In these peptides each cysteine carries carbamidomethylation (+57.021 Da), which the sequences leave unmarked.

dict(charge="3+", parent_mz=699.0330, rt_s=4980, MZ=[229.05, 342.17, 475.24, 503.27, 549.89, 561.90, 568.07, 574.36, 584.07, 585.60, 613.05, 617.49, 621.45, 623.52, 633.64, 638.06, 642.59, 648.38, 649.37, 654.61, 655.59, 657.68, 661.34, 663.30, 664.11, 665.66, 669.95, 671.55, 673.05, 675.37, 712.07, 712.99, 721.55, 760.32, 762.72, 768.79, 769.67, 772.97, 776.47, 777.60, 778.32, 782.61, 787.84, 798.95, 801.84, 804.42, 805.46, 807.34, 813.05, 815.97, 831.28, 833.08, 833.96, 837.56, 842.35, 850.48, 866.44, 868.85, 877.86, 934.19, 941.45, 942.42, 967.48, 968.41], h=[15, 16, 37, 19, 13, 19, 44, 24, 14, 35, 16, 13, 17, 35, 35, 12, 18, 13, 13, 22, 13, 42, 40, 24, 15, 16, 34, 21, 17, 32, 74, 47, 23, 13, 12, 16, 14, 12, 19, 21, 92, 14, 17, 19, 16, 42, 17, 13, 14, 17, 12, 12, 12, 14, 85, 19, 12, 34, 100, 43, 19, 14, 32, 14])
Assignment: DLLAKIQTNMYETAKAER (99%)
PTMs: none
Molecular formula: C90H151N25O30S
Theoretical neutral mass: 2094.0779 Da
Precursor error: -0.4 ppm
Explained intensity: 41%
Cleavages seen: 12 of 17
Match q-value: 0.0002
From protein: Putative proline--tRNA ligase C19C7.06 (prs1, O60155)
Protein positions: 599-616
Observed mass: 2094.077 Da
Residues whose order the peaks leave open: D1-L2, T8-N9, K15-R18
Labelled peaks:
b(2) 229.05
b(3) 342.17
y(4) 503.27
y(9)^2+ 549.89
y(5) 574.36
y(15)^3+ 585.60
y(11)^2+ 657.68
y(6) 675.37
y(12)^2+ 721.55
y(13)^2+ 778.32
b(7) 782.61
y(7) 804.42
y(7) 13C 805.46
y(14)^2+ 842.35
y(15)^2+ 877.86
y(16)^2+ 934.19
y(8) 967.48
y(8) 13C 968.41

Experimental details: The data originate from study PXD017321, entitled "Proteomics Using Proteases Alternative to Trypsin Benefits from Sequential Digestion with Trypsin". Species of origin: Schizosaccharomyces pombe OY26. Conditions of this sample: strain: oy26; material: whole cell lysate; extract: in-gel digest with AspN. Proteolysis: Asp-N. The mass spectrometer used was LTQ Orbitrap Elite, with CID as the fragmentation method. MS2 resolution: low (0.5 m/z tolerance).